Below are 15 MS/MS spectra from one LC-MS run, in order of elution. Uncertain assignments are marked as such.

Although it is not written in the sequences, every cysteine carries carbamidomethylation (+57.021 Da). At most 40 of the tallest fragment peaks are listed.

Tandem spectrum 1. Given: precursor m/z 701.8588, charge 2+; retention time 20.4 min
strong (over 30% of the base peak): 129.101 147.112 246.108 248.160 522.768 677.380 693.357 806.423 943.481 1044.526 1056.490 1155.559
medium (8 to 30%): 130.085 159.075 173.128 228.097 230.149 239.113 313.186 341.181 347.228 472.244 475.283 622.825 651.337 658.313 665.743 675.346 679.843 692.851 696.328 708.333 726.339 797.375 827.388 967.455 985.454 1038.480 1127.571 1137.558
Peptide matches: {"TGSITHETTGAVTK": 0.99}
Modified residues: none | Intensity explained: 89% | From protein: Endonuclease/exonuclease/phosphatase (Fjoh_0074, A5FNW0) | Position in protein: 434-447 | Measured neutral mass: 1401.703 Da | Peptide ends: one end was not made by the enzyme | Residues the ladder does not order: none
Peaks accounted for: 129.101 = y1-H2O, 130.085 = y1-NH3, 147.112 = y1, 159.075 = b2, 228.097 = b3-H2O, 230.149 = y2-H2O, 239.113 = int. TH, 246.108 = b3, 248.160 = y2, 341.181 = b4-H2O, 347.228 = y3, 472.244 = y9++, 475.283 = y5, 522.768 = y10++, 622.825 = y12++, 651.337 = y13++, 677.380 = y7, 692.851 = prec-H2O++, 693.357 = prec-H2O++ isotope, 708.333 = b7-H2O, 726.339 = b7, 806.423 = y8, 827.388 = b8, 943.481 = y9, 985.454 = b10, 1038.480 = b11-H2O, 1044.526 = y10, 1056.490 = b11, 1127.571 = a12, 1137.558 = b12-H2O, 1155.559 = b12

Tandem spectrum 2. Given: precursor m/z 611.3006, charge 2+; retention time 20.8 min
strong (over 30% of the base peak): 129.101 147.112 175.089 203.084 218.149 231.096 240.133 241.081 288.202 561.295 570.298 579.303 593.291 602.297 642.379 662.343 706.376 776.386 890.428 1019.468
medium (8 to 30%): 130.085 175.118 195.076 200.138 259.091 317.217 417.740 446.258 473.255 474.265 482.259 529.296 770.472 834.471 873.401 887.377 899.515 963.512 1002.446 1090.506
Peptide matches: {"EEEKLM(+15.99)EVAK": 0.99}
Modified residues: oxidation on M6 | Intensity explained: 58% | From protein: Transcriptional regulator, XRE family (Fjoh_3720, A5FDI5) | Position in protein: 49-58 | Measured neutral mass: 1220.587 Da | Peptide ends: one end was not made by the enzyme | Residues the ladder does not order: none
Peaks accounted for: 129.101 = y1-H2O, 130.085 = y1-NH3, 147.112 = y1, 200.138 = y2-H2O, 218.149 = y2, 231.096 = a2, 241.081 = b2-H2O, 259.091 = b2, 317.217 = y3, 417.740 = y7++, 446.258 = y4, 473.255 = y8-H2O++, 482.259 = y8++, 529.296 = y5-CH4SO, 579.303 = prec-CH4SO++, 593.291 = y5, 602.297 = prec-H2O++, 642.379 = y6-CH4SO, 706.376 = y6, 770.472 = y7-CH4SO, 834.471 = y7, 887.377 = b7-H2O, 899.515 = y8-CH4SO, 963.512 = y8

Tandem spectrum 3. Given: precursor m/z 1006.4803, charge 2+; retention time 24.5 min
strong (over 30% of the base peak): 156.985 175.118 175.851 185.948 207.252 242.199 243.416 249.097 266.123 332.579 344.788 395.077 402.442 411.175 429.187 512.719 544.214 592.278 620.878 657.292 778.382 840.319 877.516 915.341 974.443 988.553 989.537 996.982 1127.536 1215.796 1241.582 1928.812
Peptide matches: {"HQYDIIGTSQAGDHNNIK picked at isotope +1": 0.90}
Modified residues: none | Intensity explained: 31% | From protein: Molybdopterin molybdenumtransferase (Fjoh_4644, A5FAX6) | Position in protein: 62-79 | Measured neutral mass: 2010.946 Da (M+1 peak) | Residues the ladder does not order: H1-Q2, G7-K18
Peaks accounted for: 249.097 = b2-NH3, 266.123 = b2, 411.175 = b3-H2O, 429.187 = b3, 544.214 = b4, 657.292 = b5, 996.982 = prec-H2O++, 1241.582 = y12

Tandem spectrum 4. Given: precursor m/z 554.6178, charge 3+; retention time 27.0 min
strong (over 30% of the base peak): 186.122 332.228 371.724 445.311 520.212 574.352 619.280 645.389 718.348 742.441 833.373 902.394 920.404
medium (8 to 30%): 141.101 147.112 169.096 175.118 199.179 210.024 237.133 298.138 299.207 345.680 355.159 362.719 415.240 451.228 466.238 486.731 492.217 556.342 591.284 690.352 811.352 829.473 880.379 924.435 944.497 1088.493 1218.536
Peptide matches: {"DN(-17.03)GIHVVDSPAEIGKK": 0.70, "something unlisted": 0.30}
Measured neutral mass: 1660.832 Da
Peaks accounted for: 141.101 = int. PA-CO, 147.112 = y1, 169.096 = int. PA, 186.122 = int. GK, 237.133 = int. HV, 298.138 = int. PAE, 299.207 = int. IGK, 332.228 = y3, 362.719 = y7-H2O++, 371.724 = y7++, 415.240 = y8++, 445.311 = y4, 451.228 = int. HVVD, 492.217 = a5, 520.212 = b5, 556.342 = y5-H2O, 574.352 = y5, 591.284 = a6, 619.280 = b6, 645.389 = y6, 690.352 = a7, 718.348 = b7, 742.441 = y7, 829.473 = y8, 833.373 = b8, 902.394 = b9-H2O, 920.404 = b9, 944.497 = y9, 1088.493 = b11

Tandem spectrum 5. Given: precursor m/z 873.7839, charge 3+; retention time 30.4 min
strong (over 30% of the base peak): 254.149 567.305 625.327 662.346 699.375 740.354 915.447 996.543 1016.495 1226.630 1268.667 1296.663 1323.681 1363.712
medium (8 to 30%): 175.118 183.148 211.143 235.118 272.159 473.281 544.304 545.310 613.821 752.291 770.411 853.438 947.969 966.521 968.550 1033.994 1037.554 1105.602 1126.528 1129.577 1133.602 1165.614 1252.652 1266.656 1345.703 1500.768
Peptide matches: {"EGNSILRP(+15.99)IHYPPITSEPENAIR": 0.65, "EGNSILRPIH(+15.99)YPPITSEPENAIR": 0.05, "something unlisted": 0.30}
Measured neutral mass: 2618.330 Da
Peaks accounted for (top candidate): 175.118 = y1, 183.148 = int. PI-CO, 211.143 = int. PI, 473.281 = y4, 567.305 = b10++, 613.821 = y11++, 662.346 = y12++, 699.375 = y6, 770.411 = b7, 915.447 = y8, 968.550 = a9, 996.543 = b9, 1016.495 = y9, 1105.602 = a10, 1129.577 = y10, 1133.602 = b10, 1226.630 = y11, 1268.667 = a11, 1296.663 = b11, 1323.681 = y12

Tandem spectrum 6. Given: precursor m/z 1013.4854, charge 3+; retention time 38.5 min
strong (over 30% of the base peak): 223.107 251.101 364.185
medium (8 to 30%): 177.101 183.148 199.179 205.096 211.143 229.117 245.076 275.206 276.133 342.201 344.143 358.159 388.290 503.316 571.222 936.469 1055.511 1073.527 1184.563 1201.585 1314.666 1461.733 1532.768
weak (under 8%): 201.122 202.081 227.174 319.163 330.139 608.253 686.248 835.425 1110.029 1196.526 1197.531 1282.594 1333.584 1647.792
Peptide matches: {"SYLIDEVSNAGLEDAFIQHTNW(+31.99)DIKK": 0.85, "something unlisted": 0.15}
Modified residues: dioxidation on W22 | Intensity explained: 86% | From protein: Uridine phosphorylase (Fjoh_2837, A5FG12) | Position in protein: 143-168 | Measured neutral mass: 3037.434 Da | Residues the ladder does not order: S1-Y2, I4-V7, S8-E13, N21-W22
Peaks accounted for: 199.179 = int. LI-CO, 201.122 = int. ID-CO, 202.081 = int. SN, 223.107 = a2, 227.174 = int. LI, 229.117 = int. ID, 245.076 = int. DE, 251.101 = b2, 275.206 = y2, 330.139 = int. SNAG, 342.201 = int. LID, 344.143 = int. DEV, 358.159 = int. IDE, 364.185 = b3, 388.290 = y3, 503.316 = y4, 571.222 = int. HTNW(+31.99), 835.425 = y6, 936.469 = y7, 1055.511 = y8-H2O, 1073.527 = y8, 1110.029 = y19++, 1184.563 = y9-NH3, 1201.585 = y9, 1314.666 = y10, 1461.733 = y11, 1532.768 = y12, 1647.792 = y13

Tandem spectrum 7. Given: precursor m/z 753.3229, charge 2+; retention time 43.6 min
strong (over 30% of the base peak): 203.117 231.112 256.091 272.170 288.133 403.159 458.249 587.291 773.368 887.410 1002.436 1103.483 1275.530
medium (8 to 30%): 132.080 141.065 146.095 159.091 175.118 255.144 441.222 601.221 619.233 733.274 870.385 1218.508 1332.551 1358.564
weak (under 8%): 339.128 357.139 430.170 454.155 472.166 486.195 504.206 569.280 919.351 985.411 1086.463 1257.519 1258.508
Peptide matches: {"(+26.02)-FGGDTDNWEWPR": 0.90}
Modified residues: an acetaldehyde adduct on the N-terminus | Intensity explained: 90% | From protein: Dipeptidyl-peptidase (Fjoh_0416, A5FMW8) | Position in protein: 205-216 | Measured neutral mass: 1504.631 Da | Residues the ladder does not order: none
Peaks accounted for: 146.095 = a1, 159.091 = Imm-W, 175.118 = y1, 203.117 = a2, 231.112 = b2, 255.144 = y2-NH3, 272.170 = y2, 288.133 = b3, 403.159 = b4, 430.170 = int. NWE, 441.222 = y3-NH3, 458.249 = y3, 486.195 = b5-H2O, 504.206 = b5, 569.280 = y4-H2O, 587.291 = y4, 601.221 = b6-H2O, 619.233 = b6, 733.274 = b7, 773.368 = y5, 870.385 = y6-NH3, 887.410 = y6, 919.351 = b8, 985.411 = y7-NH3, 1002.436 = y7, 1086.463 = y8-NH3, 1103.483 = y8, 1218.508 = y9, 1257.519 = y10-H2O, 1258.508 = y10-NH3, 1275.530 = y10, 1332.551 = y11

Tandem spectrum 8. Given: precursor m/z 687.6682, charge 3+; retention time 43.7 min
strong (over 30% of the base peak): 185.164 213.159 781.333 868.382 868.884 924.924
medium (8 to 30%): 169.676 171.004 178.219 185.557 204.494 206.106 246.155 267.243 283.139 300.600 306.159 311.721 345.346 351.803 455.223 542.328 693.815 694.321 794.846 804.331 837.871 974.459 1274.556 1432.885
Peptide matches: {"IVIFSDLAEQMYAPNAIK with a calcium ion in place of two protons (+37.947 Da); the site is not settled": 0.40, "something unlisted": 0.60}
Measured neutral mass: 2059.983 Da
Peaks accounted for: 185.164 = a2, 213.159 = b2, 283.139 = int. APN, 542.328 = y5, 693.815 = y12++, 694.321 = y12++ isotope, 794.846 = y14++, 868.382 = y15++, 868.884 = y15++ isotope, 924.924 = y16++, 974.459 = y17++

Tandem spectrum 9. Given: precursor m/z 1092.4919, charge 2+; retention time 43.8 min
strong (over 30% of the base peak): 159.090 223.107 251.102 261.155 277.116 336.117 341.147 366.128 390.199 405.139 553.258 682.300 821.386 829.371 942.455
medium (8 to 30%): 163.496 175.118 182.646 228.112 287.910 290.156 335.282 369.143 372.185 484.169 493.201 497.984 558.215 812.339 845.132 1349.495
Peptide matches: {"SYN(+0.98)GYLNGSWVLFEYENK": 0.85, "something unlisted": 0.15}
Modified residues: deamidation on N3 | Intensity explained: 64% | From protein: Zoocin A peptidase family M23 (Fjoh_0119, A5FNQ4) | Position in protein: 502-519 | Measured neutral mass: 2182.969 Da | Residues the ladder does not order: S1-Y2, G4-V11, N17-K18
Peaks accounted for: 159.090 = Imm-W, 223.107 = a2, 251.102 = b2, 261.155 = y2, 277.116 = int. FE, 336.117 = int. YN(+0.98)G, 366.128 = b3, 372.185 = y3-H2O, 390.199 = y3, 405.139 = b4-H2O, 553.258 = y4, 682.300 = y5, 812.339 = y6-NH3, 829.371 = y6, 942.455 = y7

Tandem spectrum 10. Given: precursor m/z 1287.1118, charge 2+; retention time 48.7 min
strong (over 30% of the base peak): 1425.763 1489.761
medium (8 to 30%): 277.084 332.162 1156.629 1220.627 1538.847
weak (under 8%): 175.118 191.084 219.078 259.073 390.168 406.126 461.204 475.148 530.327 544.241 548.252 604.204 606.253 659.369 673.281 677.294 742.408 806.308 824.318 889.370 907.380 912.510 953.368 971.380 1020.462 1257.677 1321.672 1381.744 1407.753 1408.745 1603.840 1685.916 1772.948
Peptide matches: {"MALEM(+31.99)ESFIPATPFGIM(+15.99)ELLER": 0.25, "M(+31.99)ALEMESFIPATPFGIM(+15.99)ELLER": 0.15, "something unlisted": 0.60}
Measured neutral mass: 2572.209 Da
Peaks accounted for (top candidate): 175.118 = y1, 390.168 = int. IM(+15.99)E, 530.327 = y4, 659.369 = y5, 742.408 = y6-CH4SO, 806.308 = b7-H2O, 824.318 = b7, 912.510 = y8-CH4SO, 953.368 = b8-H2O, 971.380 = b8, 1156.629 = y10-CH4SO, 1220.627 = y10, 1257.677 = y11-CH4SO, 1321.672 = y11, 1425.763 = y13-CH4SO, 1489.761 = y13, 1538.847 = y14-CH4SO, 1685.916 = y15-CH4SO, 1772.948 = y16-CH4SO

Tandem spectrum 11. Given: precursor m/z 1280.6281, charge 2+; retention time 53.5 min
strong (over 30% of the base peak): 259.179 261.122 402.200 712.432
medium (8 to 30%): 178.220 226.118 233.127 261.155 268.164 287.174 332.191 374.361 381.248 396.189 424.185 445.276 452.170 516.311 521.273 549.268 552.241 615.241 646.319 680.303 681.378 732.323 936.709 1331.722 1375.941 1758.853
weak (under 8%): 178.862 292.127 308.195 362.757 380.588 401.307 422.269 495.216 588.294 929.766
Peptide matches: {"(+26.02)-LFDFPYYQQETYNLPVALANK": 0.40, "something unlisted": 0.60}
Measured neutral mass: 2559.242 Da
Peaks accounted for: 233.127 = int. PY-CO, 259.179 = a2, 261.122 = int. PY, 261.155 = y2, 268.164 = int. PVA, 287.174 = b2, 292.127 = int. YQ, 332.191 = y3, 381.248 = int. LPVA, 402.200 = b3, 424.185 = int. PYY, 445.276 = y4, 516.311 = y5, 521.273 = a4, 549.268 = b4, 552.241 = int. PYYQ, 646.319 = b5, 680.303 = int. PYYQQ, 712.432 = y7

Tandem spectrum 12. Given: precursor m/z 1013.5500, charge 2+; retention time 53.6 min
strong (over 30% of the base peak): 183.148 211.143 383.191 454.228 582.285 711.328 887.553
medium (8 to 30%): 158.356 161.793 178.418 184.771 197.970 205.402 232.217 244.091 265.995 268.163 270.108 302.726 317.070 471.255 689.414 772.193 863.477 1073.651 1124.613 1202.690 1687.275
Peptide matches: {"(+26.02)-LAGDAQELESVVVTTALGVK": 0.90}
Modified residues: an acetaldehyde adduct on the N-terminus | Intensity explained: 67% | From protein: SusC-like TonB-dependent receptor (Fjoh_0403, A5FMY7) | Position in protein: 94-113 | Measured neutral mass: 2025.085 Da | Residues the ladder does not order: L1-A2, S10-V11, T14-K20
Peaks accounted for: 183.148 = a2, 211.143 = b2, 244.091 = int. AGD, 268.163 = b3, 383.191 = b4, 454.228 = b5, 582.285 = b6, 689.414 = y7, 711.328 = b7, 887.553 = y9, 1073.651 = y11, 1202.690 = y12

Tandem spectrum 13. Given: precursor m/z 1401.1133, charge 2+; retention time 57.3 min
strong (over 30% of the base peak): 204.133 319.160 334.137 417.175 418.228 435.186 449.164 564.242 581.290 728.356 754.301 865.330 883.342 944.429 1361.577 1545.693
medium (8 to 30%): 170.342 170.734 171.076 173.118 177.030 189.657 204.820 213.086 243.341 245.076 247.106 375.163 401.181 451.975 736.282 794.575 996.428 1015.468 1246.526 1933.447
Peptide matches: {"(+42.01)-AGYTFGDEIM(+15.99)IALDCAASEFYVDGK": 0.90}
Modified residues: acetylation on the N-terminus and oxidation on M10 | Intensity explained: 75% | From protein: Enolase (eno, A5FN12) | Position in protein: 229-253 | Measured neutral mass: 2800.212 Da | Residues the ladder does not order: A1-G2, F5-D7, M10-I11, A12-D14, C15-A16, S18-E19, G24-K25
Peaks accounted for: 171.076 = b2, 204.133 = y2, 245.076 = int. DE, 319.160 = y3, 334.137 = b3, 417.175 = b4-H2O, 418.228 = y4, 435.186 = b4, 449.164 = int. FGDE, 564.242 = b5-H2O, 581.290 = y5, 728.356 = y6, 736.282 = b7-H2O, 754.301 = b7, 865.330 = b8-H2O, 883.342 = b8, 944.429 = y8, 996.428 = b9, 1015.468 = y9, 1246.526 = y11, 1545.693 = y14

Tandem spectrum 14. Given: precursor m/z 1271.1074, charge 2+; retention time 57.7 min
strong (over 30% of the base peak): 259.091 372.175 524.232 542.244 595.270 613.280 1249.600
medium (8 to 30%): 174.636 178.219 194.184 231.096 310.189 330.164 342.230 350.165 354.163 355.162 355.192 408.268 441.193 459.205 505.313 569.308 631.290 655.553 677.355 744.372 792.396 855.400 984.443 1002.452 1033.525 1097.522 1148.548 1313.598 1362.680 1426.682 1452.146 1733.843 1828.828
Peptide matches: {"(+42.01)-TDLSTAIEELLTDIENGDKFM(+15.99)K": 0.90}
Modified residues: acetylation on the N-terminus and oxidation on M21 | Intensity explained: 71% | From protein: DUF4254 domain-containing protein (Fjoh_1045, A5FL35) | Position in protein: 158-179 | Measured neutral mass: 2540.200 Da | Residues the ladder does not order: T1-D2, T5-A6, T12-D13, N16-D18, K19-K22
Peaks accounted for: 231.096 = a2, 259.091 = b2, 330.164 = int. LTD, 354.163 = b3-H2O, 372.175 = b3, 441.193 = b4-H2O, 459.205 = b4, 505.313 = y4-CH4SO, 542.244 = b5-H2O, 569.308 = y4, 613.280 = b6-H2O, 631.290 = b6, 677.355 = y6-CH4SO, 744.372 = b7, 855.400 = y7, 984.443 = y8, 1002.452 = b9, 1033.525 = y9-CH4SO, 1097.522 = y9, 1148.548 = y10-CH4SO, 1249.600 = y11-CH4SO, 1313.598 = y11, 1362.680 = y12-CH4SO, 1426.682 = y12, 1733.843 = y15-CH4SO

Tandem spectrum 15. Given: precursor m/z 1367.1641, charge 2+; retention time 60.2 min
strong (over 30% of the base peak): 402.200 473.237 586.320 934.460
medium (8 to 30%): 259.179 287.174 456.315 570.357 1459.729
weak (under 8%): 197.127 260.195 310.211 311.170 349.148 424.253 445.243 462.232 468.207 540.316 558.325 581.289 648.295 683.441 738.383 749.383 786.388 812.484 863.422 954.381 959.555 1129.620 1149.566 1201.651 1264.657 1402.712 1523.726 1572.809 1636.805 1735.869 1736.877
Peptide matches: {"(+26.02)-FIDALYNAYIGSDASM(+15.99)FEINPVLK": 0.90}
Modified residues: an acetaldehyde adduct on the N-terminus and oxidation on M16 | Intensity explained: 92% | From protein: Succinate--CoA ligase [ADP-forming] subunit beta (sucC, A5FHX8) | Position in protein: 189-212 | Measured neutral mass: 2732.314 Da | Residues the ladder does not order: F1-I2, G11-D13, A14-M16, P21-V22, L23-K24
Peaks accounted for: 197.127 = int. PV, 259.179 = a2, 260.195 = y2, 287.174 = b2, 310.211 = int. PVL, 311.170 = int. NPV, 349.148 = int. YNA, 402.200 = b3, 424.253 = int. INPV, 445.243 = a4, 456.315 = y4, 462.232 = int. ALYN, 473.237 = b4, 558.325 = a5, 570.357 = y5, 586.320 = b5, 683.441 = y6, 749.383 = b6, 812.484 = y7, 863.422 = b7, 934.460 = b8, 959.555 = y8, 1129.620 = y10-CH4SO, 1264.657 = y11, 1402.712 = y13-CH4SO, 1459.729 = y14-CH4SO, 1523.726 = y14, 1572.809 = y15-CH4SO, 1636.805 = y15, 1735.869 = y16-CH4SO, 1736.877 = y16-CH4SO isotope

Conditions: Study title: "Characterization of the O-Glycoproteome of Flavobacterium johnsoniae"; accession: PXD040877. Organism: Flavobacterium johnsoniae UW101. Conditions of this sample: strain: UW101; material: soluble fraction; extract: SDS-PAGE gel bands, trypsin digest. Proteins were subjected to digestion with trypsin. The instrument used was Orbitrap Fusion Lumos.